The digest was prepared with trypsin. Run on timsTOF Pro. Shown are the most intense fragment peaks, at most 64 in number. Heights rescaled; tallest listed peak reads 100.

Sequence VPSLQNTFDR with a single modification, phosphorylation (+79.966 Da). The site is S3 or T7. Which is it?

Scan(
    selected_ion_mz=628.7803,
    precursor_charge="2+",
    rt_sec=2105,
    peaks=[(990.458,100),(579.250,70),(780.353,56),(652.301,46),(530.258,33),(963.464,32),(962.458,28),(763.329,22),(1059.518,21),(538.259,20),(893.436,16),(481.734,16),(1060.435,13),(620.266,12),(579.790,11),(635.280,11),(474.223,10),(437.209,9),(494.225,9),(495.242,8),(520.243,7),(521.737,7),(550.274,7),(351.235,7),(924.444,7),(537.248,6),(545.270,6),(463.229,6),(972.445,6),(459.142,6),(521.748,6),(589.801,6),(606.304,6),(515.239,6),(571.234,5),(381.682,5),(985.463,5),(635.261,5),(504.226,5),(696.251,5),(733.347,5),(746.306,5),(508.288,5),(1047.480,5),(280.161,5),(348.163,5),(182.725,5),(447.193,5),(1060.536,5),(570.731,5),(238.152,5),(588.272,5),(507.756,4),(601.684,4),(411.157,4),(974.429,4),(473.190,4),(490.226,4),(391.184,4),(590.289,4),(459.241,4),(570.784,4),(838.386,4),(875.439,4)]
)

Checked against y4 at 538.259, y5 at 652.301 and y6 at 780.353: S3 fits, no fit for T7. Modified at S3: VPS[Phospho]LQNTFDR.

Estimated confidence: almost certain
Interpreted peaks: 437.21 (y3) | 538.26 (y4) | 652.30 (y5) | 780.35 (y6) | 893.44 (y7) | 1060.44 (y8) | 579.25 (y9^2) | 520.24 (y4-H2O) | 635.28 (y5-NH3) | 763.33 (y6-NH3) | 381.68 (y6-H2O^2) | 875.44 (y7-H2O) | 962.46 (y8-H3PO4) | 481.73 (y8-H3PO4^2) | 1059.52 (y9-H3PO4) | 530.26 (y9-H3PO4^2) | 570.73 (y9-NH3^2) | 579.79 (precursor-H3PO4^2) | 620.27 (precursor-NH3^2) | 571.23 (y9-NH3^2+i) | 963.46 (y8-H3PO4+i)